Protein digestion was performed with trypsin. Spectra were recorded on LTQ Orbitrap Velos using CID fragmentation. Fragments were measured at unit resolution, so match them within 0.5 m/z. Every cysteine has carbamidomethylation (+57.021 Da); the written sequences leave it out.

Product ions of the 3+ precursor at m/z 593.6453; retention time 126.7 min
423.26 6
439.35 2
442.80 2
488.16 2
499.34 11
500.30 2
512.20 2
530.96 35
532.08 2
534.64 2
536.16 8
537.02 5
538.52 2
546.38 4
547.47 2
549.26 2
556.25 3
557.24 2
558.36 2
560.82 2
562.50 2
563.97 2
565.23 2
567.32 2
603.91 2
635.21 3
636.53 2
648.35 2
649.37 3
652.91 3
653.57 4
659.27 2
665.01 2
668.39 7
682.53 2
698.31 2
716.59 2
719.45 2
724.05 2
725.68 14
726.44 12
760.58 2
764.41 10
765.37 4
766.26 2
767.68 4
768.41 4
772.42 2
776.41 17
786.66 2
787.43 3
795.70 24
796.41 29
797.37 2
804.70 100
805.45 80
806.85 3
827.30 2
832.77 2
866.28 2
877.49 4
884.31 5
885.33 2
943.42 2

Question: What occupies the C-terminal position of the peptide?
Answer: Arginine, written R.

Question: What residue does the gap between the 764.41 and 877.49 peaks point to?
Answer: That is a gap of 113.08, so it matches leucine or isoleucine (L/I) (residue mass 113.08).

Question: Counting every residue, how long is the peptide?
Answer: Residues: 16.

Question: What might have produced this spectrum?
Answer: GLGTDEDTIIDIITHR[+10.0083] - high

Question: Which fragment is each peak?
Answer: 423.26: y3 | 649.37: y5 | 764.41: y6 | 877.49: y7 | 546.38: y9 2+ | 668.39: y11 2+ | 725.68: y12 2+ | 776.41: y13 2+ | 804.70: y14 2+ | 499.34: b10-H2O 2+ | 765.37: y6 isotope

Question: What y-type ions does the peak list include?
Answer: y3, y5, y6, y7, y9, y11, y12, y13 and y14.